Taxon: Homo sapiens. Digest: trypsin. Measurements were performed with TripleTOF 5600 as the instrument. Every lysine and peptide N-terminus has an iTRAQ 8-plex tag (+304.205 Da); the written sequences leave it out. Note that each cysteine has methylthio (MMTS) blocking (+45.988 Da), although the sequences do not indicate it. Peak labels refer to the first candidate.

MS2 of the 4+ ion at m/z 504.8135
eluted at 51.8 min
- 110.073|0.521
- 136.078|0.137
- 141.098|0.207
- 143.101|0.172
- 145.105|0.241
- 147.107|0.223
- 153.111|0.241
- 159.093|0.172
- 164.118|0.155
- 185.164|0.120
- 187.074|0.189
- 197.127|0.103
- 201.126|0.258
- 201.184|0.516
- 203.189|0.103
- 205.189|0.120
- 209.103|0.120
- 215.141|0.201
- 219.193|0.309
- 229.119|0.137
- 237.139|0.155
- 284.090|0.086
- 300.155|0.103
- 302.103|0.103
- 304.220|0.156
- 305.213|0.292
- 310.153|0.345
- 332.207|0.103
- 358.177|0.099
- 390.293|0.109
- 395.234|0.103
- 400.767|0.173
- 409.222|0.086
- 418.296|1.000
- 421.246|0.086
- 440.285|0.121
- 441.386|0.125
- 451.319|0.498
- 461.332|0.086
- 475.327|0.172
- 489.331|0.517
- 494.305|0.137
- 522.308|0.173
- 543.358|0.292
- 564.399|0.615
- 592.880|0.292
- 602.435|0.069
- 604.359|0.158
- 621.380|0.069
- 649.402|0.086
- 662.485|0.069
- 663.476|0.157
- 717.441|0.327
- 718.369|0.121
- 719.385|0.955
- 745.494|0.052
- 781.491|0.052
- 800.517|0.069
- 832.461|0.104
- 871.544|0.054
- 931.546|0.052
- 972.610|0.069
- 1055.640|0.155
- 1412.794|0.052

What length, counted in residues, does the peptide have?
13 residues long.

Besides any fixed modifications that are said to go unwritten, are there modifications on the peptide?
No modification to report.

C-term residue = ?
Lysine (K)

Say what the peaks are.
- 418.296: b(1)
- 719.385: b(4)
- 564.399: y(2)
- 110.073: immonium H
- 451.319: y(1)
- 543.358: y(7)++
- 305.213: tag ion
- 592.880: y(8)++
- 400.767: y(4)++
- 475.327: b(2)
- 604.359: b(3)
- 663.476: y(3)
- 832.461: b(5)
- 800.517: y(4)
- 972.610: y(6)
- 931.546: b(6)

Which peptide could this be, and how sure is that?
LGEDIVITAHVLK
Conf.: 0.99

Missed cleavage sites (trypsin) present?
Missed cleavages: none.

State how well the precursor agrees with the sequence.
The expected m/z is 504.8133, making the error +0.4 ppm.